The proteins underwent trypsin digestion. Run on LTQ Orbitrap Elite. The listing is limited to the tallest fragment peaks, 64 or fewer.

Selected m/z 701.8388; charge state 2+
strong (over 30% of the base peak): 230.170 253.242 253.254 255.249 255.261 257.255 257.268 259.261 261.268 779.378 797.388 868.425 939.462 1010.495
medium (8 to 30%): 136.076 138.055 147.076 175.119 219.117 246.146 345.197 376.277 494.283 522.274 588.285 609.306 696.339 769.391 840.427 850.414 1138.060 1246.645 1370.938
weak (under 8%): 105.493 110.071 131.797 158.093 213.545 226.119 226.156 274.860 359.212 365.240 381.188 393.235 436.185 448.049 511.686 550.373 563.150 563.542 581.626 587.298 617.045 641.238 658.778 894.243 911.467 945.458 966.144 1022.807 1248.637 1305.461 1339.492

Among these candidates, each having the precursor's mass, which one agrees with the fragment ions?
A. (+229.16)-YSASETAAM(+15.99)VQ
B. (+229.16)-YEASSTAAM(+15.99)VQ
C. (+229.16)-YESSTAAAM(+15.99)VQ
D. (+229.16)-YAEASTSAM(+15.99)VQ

(+229.16)-YESSTAAAM(+15.99)VQ (C). Matched b and y ion counts: 6 for A, 7 for B, 10 for C and 5 for D.

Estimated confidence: 99%
Marked peaks:
- cleaved tag, 230.170
- b(6), 868.425
- b(5), 797.388
- b(7), 939.462
- b(5)-18, 779.378
- b(8), 1010.495
- y(1), 147.076
- b(2), 522.274
- imm. Y, 136.076
- b(4), 696.339
- a(5), 769.391
- y(2), 246.146
- b(6)-18, 850.414
- b(3), 609.306
- a(2), 494.283
- a(6), 840.427
- a(7), 911.467
- a(1), 365.240
- b(1), 393.235